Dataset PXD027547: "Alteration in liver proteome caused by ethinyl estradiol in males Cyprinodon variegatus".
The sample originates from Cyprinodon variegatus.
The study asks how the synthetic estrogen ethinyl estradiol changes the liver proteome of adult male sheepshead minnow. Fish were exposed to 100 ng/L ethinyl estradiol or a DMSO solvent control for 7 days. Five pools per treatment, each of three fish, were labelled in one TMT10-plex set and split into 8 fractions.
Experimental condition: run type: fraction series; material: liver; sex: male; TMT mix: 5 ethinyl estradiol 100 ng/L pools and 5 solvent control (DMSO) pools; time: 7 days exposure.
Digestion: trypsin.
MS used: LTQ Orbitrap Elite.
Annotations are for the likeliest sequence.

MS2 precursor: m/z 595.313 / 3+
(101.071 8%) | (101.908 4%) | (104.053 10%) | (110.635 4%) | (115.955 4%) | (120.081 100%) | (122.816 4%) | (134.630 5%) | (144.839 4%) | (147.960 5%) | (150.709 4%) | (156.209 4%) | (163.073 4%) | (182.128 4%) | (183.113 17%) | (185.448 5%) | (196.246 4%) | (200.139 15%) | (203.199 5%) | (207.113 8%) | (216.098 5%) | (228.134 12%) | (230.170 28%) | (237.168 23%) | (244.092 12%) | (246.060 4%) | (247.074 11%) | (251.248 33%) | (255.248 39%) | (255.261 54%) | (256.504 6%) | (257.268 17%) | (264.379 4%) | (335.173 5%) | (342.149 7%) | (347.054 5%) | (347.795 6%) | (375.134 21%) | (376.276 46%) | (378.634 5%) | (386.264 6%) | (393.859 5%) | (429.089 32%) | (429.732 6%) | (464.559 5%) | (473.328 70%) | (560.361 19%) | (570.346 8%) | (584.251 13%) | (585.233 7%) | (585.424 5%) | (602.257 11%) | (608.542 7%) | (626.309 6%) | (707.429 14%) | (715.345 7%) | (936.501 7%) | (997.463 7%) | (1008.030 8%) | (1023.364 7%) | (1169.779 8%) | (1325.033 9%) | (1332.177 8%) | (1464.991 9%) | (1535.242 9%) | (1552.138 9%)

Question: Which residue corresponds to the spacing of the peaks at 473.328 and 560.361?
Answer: Subtraction gives 87.033, which matches the residue mass of serine (S) (87.032).

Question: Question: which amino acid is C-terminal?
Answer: Lysine, K.

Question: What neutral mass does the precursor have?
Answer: 1782.917 Da, from (m/z − 1.00728) × 3.

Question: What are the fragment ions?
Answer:
mz,ion
376.276,y1 +K(tmt)
473.328,y2 +P
237.168,y2(2+)
560.361,y3 +S
707.429,y4 +F
228.134,b2 +QV
602.257,b5 +MDQ
715.345,b6 +I
342.149,b3-NH3
584.251,b5-H2O
585.233,b5-NH3
101.071,a1
200.139,a2
216.098,internal ASG
244.092,internal DQ
247.074,internal MD
375.134,internal MDQ
104.053,M immonium
120.081,F immonium
230.170,tag ion

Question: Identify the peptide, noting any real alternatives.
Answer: QVMDQIASGFFSPK(tmt)
Match probability: 99%